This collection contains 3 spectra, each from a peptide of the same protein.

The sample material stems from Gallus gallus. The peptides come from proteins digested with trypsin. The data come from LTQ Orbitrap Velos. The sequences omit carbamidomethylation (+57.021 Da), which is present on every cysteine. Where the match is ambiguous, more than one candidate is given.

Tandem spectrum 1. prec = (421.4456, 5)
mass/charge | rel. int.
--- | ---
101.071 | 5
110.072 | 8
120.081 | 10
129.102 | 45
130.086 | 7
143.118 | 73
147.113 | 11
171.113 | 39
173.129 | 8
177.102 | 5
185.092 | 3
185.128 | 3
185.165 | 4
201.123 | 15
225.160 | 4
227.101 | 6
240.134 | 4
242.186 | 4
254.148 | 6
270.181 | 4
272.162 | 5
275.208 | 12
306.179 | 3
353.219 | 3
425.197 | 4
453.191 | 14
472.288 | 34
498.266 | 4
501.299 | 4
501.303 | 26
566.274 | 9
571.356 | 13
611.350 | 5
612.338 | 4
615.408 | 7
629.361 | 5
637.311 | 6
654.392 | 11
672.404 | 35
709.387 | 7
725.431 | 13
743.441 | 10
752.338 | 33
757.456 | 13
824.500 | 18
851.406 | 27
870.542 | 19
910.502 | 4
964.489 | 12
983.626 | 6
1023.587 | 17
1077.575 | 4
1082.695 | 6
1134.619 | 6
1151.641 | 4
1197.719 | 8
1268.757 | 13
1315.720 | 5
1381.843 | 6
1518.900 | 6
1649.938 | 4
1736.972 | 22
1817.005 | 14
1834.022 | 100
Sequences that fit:
* GLVPSMHLADVILKQPEKK, 99%
Fragment assignments: Q immonium = 101.071, H immonium = 110.072, y1-H2O = 129.102, y1-NH3 = 130.086, a2 = 143.118, y1 = 147.113, b2 = 171.113, int. PS = 185.092, int. LA = 185.128, int. PE = 227.101, a3 = 242.186, b3 = 270.181, y2 = 275.208, y5-H2O^2+ = 306.179, int. PSMH = 453.191, y4 = 501.303, int. PSMHL = 566.274, y5-H2O = 611.350, y5-NH3 = 612.338, y5 = 629.361, int. PSMHLA = 637.311, y6 = 757.456, y7 = 870.542, y8 = 983.626, y18^2+ = 1023.587, y9 = 1082.695, y10 = 1197.719, y11 = 1268.757, y12 = 1381.843, y13 = 1518.900, y14 = 1649.938, y15 = 1736.972, y16-NH3 = 1817.005, y16 = 1834.022

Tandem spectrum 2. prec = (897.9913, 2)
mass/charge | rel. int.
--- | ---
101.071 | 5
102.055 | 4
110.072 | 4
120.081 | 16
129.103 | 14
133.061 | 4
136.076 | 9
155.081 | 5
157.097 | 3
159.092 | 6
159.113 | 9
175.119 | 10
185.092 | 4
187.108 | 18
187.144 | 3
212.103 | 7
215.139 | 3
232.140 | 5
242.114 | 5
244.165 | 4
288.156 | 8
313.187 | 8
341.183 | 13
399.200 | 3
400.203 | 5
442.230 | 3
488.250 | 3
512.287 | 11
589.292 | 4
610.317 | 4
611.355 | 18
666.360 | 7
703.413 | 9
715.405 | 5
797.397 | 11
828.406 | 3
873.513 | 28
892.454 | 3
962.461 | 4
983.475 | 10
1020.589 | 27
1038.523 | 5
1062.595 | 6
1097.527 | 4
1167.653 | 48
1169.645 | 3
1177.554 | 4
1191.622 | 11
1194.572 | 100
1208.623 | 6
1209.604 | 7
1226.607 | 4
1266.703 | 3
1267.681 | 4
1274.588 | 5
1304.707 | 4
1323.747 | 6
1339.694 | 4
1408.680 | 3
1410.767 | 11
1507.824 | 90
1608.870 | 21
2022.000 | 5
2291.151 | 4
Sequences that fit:
* SVTPSGVFFGLSASLLGR, 99%
Fragment assignments: F immonium = 120.081, int. GV-CO = 129.103, int. GV = 157.097, a2 = 159.113, y1 = 175.119, int. PS = 185.092, b2 = 187.108, y2 = 232.140, int. PSG = 242.114, b3 = 288.156, int. PSGV = 341.183, int. PSGVF = 488.250, b7-H2O = 610.317, y7 = 703.413, y9 = 873.513, y10 = 1020.589, y11 = 1167.653, y12 = 1266.703, y13 = 1323.747, y14 = 1410.767, y15 = 1507.824, y16 = 1608.870

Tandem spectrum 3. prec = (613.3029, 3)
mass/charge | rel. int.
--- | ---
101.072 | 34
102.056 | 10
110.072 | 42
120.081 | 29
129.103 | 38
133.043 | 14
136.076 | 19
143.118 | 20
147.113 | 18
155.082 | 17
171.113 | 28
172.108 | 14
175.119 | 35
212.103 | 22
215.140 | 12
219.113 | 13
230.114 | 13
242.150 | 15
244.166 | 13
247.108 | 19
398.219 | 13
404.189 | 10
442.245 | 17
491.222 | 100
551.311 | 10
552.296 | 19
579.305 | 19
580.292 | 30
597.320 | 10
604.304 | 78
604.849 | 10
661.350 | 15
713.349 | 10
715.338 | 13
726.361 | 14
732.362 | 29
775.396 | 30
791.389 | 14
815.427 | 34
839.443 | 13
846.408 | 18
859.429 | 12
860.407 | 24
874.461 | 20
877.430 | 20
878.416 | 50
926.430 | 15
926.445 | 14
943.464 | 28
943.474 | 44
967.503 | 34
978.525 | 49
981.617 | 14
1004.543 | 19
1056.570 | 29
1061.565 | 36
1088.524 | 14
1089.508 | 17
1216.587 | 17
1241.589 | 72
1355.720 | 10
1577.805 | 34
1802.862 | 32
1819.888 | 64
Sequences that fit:
* QAFLHPGGSPNQLSNDR, 99%
Fragment assignments: a1 = 101.072, H immonium = 110.072, F immonium = 120.081, int. PG = 155.082, a2 = 172.108, y1 = 175.119, int. PN = 212.103, int. AF = 219.113, int. QL = 242.150, int. FLH = 398.219, y3 = 404.189, b4-H2O = 442.245, y4 = 491.222, b5-H2O = 579.305, b5-NH3 = 580.292, b5 = 597.320, y5 = 604.304, y6-NH3 = 715.338, y6 = 732.362, b8-NH3 = 791.389, y7 = 846.408, b9-H2O = 877.430, b9-NH3 = 878.416, y8-NH3 = 926.430, y8 = 943.464, b11-H2O = 1088.524, b11-NH3 = 1089.508, b12-H2O = 1216.587, y12 = 1241.589

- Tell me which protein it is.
  Protein RRP5 homolog (PDCD11, A0A8V0ZNQ3).